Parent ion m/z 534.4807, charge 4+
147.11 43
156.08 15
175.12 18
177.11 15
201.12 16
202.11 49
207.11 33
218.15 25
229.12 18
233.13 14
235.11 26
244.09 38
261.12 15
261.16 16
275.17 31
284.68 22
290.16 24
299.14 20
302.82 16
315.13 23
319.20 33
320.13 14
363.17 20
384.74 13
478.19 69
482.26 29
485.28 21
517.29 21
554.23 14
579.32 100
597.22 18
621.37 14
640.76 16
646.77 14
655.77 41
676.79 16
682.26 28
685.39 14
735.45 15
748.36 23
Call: YAQDFGVVEESC[+57.0215]FPYTAK plus an aluminium ion in place of three protons (+23.958 Da), site not determined
Posterior probability: 40%
Precursor neutral mass: 2133.894 Da
Peaks accounted for: 147.11 y1+ | 201.12 y2-NH3+ | 207.11 a2+ | 218.15 y2+ | 235.11 b2+ | 290.16 y5++ | 319.20 y3+ | 363.17 b3+ | 482.26 y4+ | 579.32 y5+

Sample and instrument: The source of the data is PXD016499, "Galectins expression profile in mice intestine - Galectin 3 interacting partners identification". The sample was prepared from Mus musculus. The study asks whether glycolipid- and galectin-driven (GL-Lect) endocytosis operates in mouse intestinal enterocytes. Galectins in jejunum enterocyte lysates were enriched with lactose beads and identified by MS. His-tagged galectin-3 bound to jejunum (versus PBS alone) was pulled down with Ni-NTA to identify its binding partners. Recorded for this sample: strain: C57BL/6; material: jejunum enterocytes. The proteins had been digested by trypsin. The data were collected using HCD fragmentation.